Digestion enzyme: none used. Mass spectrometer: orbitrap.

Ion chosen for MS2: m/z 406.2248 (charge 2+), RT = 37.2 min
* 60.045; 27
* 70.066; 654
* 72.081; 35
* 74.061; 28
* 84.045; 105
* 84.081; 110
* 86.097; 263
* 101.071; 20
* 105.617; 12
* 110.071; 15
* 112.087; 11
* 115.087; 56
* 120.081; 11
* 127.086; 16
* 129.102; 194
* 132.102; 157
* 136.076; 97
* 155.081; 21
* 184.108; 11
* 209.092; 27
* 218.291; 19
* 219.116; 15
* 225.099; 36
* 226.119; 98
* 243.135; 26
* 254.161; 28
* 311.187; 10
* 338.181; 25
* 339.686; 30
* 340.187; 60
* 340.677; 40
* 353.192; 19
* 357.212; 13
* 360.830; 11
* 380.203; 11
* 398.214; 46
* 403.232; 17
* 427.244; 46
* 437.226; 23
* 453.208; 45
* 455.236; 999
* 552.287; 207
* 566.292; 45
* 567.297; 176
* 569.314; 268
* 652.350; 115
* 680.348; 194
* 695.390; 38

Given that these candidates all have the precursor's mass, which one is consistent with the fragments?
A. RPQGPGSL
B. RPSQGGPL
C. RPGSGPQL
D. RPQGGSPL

Option C: RPGSGPQL.

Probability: 0.99
Matched peaks:
- 132.102: y1 +L
- 357.212: y3 +PQ
- 254.161: b2 +RP
- 398.214: b4 +GS
- 455.236: b5 +G
- 552.287: b6 +P
- 680.348: b7 +Q
- 340.677: b7++
- 243.135: y2-NH3
- 340.187: y3-NH3
- 380.203: b4-H2O
- 437.226: b5-H2O
- 219.116: b5-H2O++
- 427.244: a5
- 652.350: a7
- 127.086: PG-CO internal
- 155.081: PG internal
- 226.119: PQ internal
- 60.045: S immonium
- 70.066: P immonium
- 84.045: Q-NH3 immonium
- 86.097: L/I immonium
- 101.071: Q immonium
- 112.087: R-NH3 immonium